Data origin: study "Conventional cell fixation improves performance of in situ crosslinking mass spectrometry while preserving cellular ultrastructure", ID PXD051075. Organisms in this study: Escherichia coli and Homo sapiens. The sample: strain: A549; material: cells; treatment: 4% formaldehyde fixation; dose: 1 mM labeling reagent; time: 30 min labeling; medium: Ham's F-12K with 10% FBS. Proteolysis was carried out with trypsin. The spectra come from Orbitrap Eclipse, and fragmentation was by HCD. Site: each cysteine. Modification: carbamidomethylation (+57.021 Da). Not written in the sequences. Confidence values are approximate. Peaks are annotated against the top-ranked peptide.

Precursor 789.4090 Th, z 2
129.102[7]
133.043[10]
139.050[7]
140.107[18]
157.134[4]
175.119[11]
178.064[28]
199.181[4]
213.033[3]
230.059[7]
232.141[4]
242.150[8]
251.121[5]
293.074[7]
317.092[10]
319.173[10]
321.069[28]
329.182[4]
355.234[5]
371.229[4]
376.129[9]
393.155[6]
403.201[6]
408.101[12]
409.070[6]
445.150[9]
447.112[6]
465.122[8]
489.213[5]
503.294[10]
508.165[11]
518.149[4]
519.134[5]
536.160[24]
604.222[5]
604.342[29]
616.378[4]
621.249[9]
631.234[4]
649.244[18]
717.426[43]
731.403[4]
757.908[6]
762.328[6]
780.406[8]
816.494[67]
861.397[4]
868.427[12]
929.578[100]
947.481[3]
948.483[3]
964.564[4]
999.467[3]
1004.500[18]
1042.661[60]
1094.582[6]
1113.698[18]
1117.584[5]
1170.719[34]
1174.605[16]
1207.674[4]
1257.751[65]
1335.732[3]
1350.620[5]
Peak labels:
175.119: y1
232.141: y2
319.173: y3
503.294: y4
604.342: y5
717.426: y6
816.494: y7
929.578: y8
1042.661: y9
1113.698: y10
1170.719: y11
1257.751: y12
321.069: b2
408.101: b3
465.122: b4
536.160: b5
649.244: b6
762.328: b7
861.397: b8
447.112: b4-H2O
518.149: b5-H2O
631.234: b6-H2O
133.043: a1
293.074: a2
508.165: a5
621.249: a6
780.406: prec-H2O^2+
242.150: internal GAI
329.182: internal K[Propionyl]SG
355.234: internal GAII
376.129: internal CSGA
Proposed peptides:
1) CCSGAIIVLTK[Propionyl]SGR (strong, 90%)
Modified residues: propionylation on K11; Elemental formula: C65H116N20O21S2; Matched intensity: 73%; Species: Homo sapiens; Neutral mass: 1576.803 Da